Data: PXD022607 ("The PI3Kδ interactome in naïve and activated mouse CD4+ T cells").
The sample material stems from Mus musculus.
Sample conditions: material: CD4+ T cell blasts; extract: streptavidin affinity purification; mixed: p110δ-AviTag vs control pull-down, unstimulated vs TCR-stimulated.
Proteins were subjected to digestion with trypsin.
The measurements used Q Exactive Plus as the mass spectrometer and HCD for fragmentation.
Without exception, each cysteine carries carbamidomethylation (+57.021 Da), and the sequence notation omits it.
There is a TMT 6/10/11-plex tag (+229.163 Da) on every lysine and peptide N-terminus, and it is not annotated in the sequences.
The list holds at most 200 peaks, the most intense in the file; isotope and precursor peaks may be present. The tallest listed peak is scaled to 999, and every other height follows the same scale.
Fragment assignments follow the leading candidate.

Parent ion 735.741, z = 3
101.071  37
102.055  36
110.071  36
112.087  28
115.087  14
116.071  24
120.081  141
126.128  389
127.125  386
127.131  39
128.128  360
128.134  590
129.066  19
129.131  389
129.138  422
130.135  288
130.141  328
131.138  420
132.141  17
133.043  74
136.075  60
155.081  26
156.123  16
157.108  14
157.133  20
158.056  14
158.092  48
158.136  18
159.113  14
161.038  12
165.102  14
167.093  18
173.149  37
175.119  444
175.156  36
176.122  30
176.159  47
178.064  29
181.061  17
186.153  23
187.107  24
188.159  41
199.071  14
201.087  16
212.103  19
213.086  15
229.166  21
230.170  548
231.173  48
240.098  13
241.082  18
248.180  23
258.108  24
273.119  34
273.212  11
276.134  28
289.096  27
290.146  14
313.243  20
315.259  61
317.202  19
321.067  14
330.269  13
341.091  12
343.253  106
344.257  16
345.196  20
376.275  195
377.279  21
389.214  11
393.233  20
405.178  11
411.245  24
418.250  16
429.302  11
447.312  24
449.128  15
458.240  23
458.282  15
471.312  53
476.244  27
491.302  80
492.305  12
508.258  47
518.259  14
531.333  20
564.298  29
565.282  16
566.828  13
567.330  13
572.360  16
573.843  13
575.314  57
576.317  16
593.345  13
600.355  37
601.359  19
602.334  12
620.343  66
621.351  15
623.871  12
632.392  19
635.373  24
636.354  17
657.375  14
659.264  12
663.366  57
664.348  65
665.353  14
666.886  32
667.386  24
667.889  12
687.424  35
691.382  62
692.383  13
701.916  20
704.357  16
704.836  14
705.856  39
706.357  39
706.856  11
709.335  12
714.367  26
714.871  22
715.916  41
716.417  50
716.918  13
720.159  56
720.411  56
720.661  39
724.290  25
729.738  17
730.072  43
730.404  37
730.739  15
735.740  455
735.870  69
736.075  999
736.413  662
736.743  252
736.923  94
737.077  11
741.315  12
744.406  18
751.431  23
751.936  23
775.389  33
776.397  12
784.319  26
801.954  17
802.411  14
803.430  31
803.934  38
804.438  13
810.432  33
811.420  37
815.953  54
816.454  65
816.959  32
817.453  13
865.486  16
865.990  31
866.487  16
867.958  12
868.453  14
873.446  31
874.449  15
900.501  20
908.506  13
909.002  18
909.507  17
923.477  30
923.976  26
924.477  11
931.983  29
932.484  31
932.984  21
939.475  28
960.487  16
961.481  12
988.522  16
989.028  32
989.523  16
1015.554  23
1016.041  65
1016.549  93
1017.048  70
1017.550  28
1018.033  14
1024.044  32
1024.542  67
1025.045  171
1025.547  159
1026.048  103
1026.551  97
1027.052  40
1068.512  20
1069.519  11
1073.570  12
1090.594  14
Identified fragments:
ion	m/z
y1+	175.119
y2+	290.146
y3+	389.214
y4+	476.244
y5+	575.314
y6+	704.357
y7+	775.389
y8++	566.828
y10++	666.886
y13++	803.430
y14++	867.958
y15++	931.983
b1+	343.253
b2+	471.312
b3+	600.355
b4+	657.375
b5+	744.406
b6+	873.446
b7+	960.487
b8+	1073.570
b9++	715.916
b10++	751.431
b11++	815.953
b12++	865.486
b13++	909.002
b15++	1016.041
y1-H2O+	157.108
y1-NH3+	158.092
y2-NH3+	273.119
y4-H2O+	458.240
y15-NH3++	923.477
b13-NH3++	900.501
a1+	315.259
a3+	572.360
a7+	932.484
parent-H2O+++	729.738
parent-NH3+++	730.072
parent+++	735.740
int(ESLK)	687.424
imm Q	101.071
imm E	102.055
imm R-NH3	112.087
intact tag	230.170
reporter ion	126.128
reporter ion	127.125
reporter ion	127.131
reporter ion	128.128
reporter ion	128.134
reporter ion	129.131
reporter ion	129.138
reporter ion	130.135
reporter ion	130.141
reporter ion	131.138
reporter ion iso1	132.141
y1+ iso1	176.122
intact tag iso1	231.173
b1+ iso1	344.257
y8++ iso1	567.330
y5+ iso1	576.317
b3+ iso1	601.359
y10++ iso1	667.386
y10++ iso2	667.889
b9++ iso1	716.417
b9++ iso2	716.918
parent-NH3+++ iso1	730.404
parent-NH3+++ iso2	730.739
parent+++ iso1	736.075
parent+++ iso2	736.413
parent+++ iso3	736.743
b10++ iso1	751.936
y7+ iso1	776.397
y13++ iso1	803.934
y13++ iso2	804.438
b11++ iso1	816.454
b11++ iso2	816.959
b11++ iso3	817.453
b12++ iso1	865.990
b12++ iso2	866.487
y14++ iso1	868.453
b6+ iso1	874.449
b13++ iso1	909.507
y15-NH3++ iso1	923.976
y15-NH3++ iso2	924.477
b15++ iso1	1016.549
b15++ iso2	1017.048
b15++ iso3	1017.550
Leading candidate: LQEGSESLKAEVSVDR
Est. probability: 99%
Alternatives: none found
Monoisotopic mass: 2204.2054 Da | Bonds covered: 15 of 15 | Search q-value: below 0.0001 | Observed mass: 2204.201 Da | Order taken from the database: none